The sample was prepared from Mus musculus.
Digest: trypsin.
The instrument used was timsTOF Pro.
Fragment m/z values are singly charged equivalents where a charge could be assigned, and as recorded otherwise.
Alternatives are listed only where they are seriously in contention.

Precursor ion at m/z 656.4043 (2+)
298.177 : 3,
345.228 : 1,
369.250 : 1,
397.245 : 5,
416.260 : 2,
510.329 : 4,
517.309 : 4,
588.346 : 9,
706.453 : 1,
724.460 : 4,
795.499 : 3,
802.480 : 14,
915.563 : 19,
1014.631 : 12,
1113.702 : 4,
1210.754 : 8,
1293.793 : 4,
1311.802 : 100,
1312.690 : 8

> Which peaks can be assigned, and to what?
345.228 = y3; 416.260 = y4; 517.309 = y5; 588.346 = y6; 802.480 = y7; 915.563 = y8; 1014.631 = y9; 1113.702 = y10; 1210.754 = y11; 298.177 = b3; 397.245 = b4; 510.329 = b5; 724.460 = b6; 795.499 = b7; 706.453 = b6-H2O; 369.250 = a4; 1311.802 = parent

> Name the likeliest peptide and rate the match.
TPVVLK(+86.04)ATAGLR (90%)

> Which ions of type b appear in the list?
b3, b4, b5, b6 and b7.

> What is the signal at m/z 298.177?
What appears at m/z 298.177 is b3, namely the first 3 residues (TPV), charge 1+.